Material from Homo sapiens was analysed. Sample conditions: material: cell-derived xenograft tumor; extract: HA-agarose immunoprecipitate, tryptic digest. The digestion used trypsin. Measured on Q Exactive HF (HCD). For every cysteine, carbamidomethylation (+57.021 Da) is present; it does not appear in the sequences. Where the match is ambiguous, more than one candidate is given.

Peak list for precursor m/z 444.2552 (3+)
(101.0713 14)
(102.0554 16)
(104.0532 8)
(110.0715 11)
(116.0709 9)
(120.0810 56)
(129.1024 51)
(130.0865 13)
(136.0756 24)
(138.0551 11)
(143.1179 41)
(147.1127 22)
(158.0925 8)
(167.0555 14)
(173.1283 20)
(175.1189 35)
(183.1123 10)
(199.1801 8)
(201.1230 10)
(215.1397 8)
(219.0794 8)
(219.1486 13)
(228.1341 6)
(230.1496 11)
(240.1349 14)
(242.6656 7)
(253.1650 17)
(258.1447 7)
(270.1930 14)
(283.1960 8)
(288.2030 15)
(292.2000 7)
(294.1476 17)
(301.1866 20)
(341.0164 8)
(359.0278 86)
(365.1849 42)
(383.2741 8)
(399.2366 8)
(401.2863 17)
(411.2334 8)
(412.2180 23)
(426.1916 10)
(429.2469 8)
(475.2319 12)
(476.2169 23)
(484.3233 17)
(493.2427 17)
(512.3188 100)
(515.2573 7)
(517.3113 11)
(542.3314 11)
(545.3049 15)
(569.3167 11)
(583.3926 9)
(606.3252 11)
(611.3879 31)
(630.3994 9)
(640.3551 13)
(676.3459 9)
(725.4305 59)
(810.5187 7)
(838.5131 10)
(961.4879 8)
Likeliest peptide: LRLEVNLQAM(+15.99)K [confident, 99%]
Mods: oxidation on M10 | Formula: C57H103N17O17S | Error: -0.1 ppm | Matched intensity: 50% | Cleavages seen: 9 of 10 | Source protein: Myosin-9 (MYH9, P35579) | Taxon: Homo sapiens | Neutral mass: 1329.744 Da
Peak identities: b4 = 512.3188 | b6 = 725.4305 | y1-H2O = 129.1024 | y3 = 365.1849 | b5 = 611.3879 | y4-NH3 = 476.2169 | y1 = 147.1127 | y3-CH4SO = 301.1866 | b2-NH3 = 253.1650 | y4 = 493.2427 | y2 = 294.1476 | a4 = 484.3233 | imm E = 102.0554 | imm Q = 101.0713 | b2 = 270.1930 | y1-NH3 = 130.0865 | y4-H2O = 475.2319 | y5-CH4SO = 542.3314 | y2-CH4SO = 230.1496 | y5 = 606.3252 | b7 = 838.5131 | a5 = 583.3926 | y4-CH4SO = 429.2469 | imm M = 104.0532 | RLE internal = 399.2366 | b3 = 383.2741 | a7 = 810.5187